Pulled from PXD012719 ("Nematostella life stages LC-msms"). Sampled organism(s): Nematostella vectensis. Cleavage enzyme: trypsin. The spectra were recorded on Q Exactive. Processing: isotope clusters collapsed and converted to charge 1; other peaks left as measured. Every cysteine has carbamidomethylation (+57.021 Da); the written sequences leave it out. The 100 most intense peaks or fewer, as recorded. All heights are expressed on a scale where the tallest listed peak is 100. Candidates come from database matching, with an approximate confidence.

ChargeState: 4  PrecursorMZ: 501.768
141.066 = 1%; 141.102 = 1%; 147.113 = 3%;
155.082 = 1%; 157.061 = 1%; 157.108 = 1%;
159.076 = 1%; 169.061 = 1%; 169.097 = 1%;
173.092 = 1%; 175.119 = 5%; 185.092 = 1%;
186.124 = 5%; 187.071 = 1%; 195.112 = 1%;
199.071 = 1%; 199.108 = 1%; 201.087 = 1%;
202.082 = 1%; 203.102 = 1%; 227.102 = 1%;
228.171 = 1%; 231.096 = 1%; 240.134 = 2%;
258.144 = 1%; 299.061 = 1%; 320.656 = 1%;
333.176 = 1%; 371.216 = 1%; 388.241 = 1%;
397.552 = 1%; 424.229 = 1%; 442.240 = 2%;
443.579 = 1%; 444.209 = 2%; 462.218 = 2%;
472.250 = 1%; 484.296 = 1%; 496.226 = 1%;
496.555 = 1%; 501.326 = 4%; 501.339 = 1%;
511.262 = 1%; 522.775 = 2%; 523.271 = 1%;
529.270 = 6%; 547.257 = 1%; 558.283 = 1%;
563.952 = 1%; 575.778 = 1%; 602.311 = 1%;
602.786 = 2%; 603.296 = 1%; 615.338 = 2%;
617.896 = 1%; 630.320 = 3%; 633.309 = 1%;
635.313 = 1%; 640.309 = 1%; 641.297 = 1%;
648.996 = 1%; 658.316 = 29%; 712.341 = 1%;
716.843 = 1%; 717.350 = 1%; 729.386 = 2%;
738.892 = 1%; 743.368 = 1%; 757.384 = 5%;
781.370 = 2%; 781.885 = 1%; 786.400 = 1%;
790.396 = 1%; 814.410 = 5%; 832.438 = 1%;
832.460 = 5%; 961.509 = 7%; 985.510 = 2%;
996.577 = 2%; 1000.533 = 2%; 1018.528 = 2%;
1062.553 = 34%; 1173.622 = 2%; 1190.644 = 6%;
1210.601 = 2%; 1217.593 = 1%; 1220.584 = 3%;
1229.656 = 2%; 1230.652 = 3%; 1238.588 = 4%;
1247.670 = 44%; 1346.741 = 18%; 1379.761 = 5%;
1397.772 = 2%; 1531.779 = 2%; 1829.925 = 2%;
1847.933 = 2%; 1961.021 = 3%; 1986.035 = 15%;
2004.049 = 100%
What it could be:
#1 RPSTSEVGKTETTEIGRR (prob. 0.99)
Molecular formula: C81H142N28O31 | Calculated monoisotopic mass: 2003.0396 Da | Share of listed intensity explained: 77% | Cleavages seen: 12 of 17 | Species: Nematostella vectensis | Precursor neutral mass: 2003.043 Da
Peak labels:
y1: 175.119
y3: 388.241
y7: 832.460
y8: 961.509
y9: 1062.553
y10: 1190.644
y10+++: 397.552
y11: 1247.670
y12: 1346.741
y15++: 832.438
y17: 1847.933
b4: 442.240
b5: 529.270
b6: 658.316
b7: 757.384
b8: 814.410
b17: 1829.925
y1-H2O: 157.108
y3-NH3: 371.216
y4-NH3: 484.296
y8-H2O++: 472.250
y9-H2O++: 522.775
y10-NH3: 1173.622
y11-H2O: 1229.656
y11-NH3: 1230.652
y11-H2O++: 615.338
y13-H2O++: 729.386
b4-H2O: 424.229
b5-H2O: 511.262
b6-H2O: 640.309
b6-NH3: 641.297
b6-H2O++: 320.656
b14-H2O++: 743.368
a6: 630.320
precursor: 2004.049
int(PS): 185.092
int(GK): 186.124
int(TT): 203.102
int(TE): 231.096